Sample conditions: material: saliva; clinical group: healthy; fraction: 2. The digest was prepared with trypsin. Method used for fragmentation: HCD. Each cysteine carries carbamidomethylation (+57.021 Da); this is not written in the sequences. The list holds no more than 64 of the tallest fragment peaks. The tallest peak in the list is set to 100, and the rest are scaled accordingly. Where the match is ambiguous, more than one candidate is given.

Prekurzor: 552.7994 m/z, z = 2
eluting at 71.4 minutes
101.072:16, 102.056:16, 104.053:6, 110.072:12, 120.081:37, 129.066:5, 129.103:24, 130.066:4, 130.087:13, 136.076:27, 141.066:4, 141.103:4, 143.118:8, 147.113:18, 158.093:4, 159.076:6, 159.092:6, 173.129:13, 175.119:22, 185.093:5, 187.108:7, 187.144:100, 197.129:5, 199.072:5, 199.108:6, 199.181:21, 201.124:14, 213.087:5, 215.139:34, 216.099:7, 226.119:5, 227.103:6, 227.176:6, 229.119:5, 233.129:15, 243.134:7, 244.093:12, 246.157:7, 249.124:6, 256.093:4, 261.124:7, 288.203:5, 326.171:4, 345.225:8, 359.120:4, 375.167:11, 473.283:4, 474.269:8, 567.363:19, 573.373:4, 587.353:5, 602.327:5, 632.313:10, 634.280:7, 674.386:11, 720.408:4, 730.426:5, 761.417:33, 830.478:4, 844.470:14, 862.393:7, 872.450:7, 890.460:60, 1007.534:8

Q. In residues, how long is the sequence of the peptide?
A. 10 residues long.

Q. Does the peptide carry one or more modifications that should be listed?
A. Yes, record deamidation on Q7.

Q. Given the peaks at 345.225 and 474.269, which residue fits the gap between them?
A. Difference 129.044, in line with glutamine (Q) with deamidation (residue mass 129.043).

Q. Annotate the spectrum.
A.
  175.119 y1
  288.203 y2
  345.225 y3
  474.269 y4
  587.353 y5
  674.386 y6
  761.417 y7
  890.460 y8
  215.139 b2
  158.093 y1-NH3
  872.450 y8-H2O
  197.129 b2-H2O
  326.171 b3-H2O
  187.144 a2
  102.056 immonium E

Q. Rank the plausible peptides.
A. TLESSIQ[Deamidated]GLR, 99%